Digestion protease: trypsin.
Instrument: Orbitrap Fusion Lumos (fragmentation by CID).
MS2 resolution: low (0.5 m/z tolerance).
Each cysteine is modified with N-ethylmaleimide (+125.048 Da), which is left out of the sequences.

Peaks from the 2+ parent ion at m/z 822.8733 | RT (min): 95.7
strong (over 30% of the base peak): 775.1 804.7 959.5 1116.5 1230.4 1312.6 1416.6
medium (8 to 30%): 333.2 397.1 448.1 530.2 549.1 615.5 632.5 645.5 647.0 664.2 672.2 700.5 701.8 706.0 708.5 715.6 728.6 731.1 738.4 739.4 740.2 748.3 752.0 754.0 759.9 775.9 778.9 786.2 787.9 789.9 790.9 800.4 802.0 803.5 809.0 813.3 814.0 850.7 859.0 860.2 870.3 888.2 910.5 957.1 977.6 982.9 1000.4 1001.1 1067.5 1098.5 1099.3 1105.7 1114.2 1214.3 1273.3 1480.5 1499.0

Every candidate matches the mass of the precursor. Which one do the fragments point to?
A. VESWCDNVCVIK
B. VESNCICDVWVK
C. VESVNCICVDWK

C = VESVNCICVDWK.

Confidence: confident
Peak annotations: 333.2 y2+ | 448.1 y3+ | 775.1 y5+ | 888.2 y6+ | 1116.5 y7+ | 1230.4 y8+ | 1416.6 y10+ | 870.3 b7+ | 1098.5 b8+ | 1312.6 b10+ | 530.2 y4-NH3+ | 1099.3 y7-NH3+ | 397.1 b4-H2O+ | 1480.5 b11-H2O+ | 814.0 parent-H2O++ | 775.9 y5+ 13C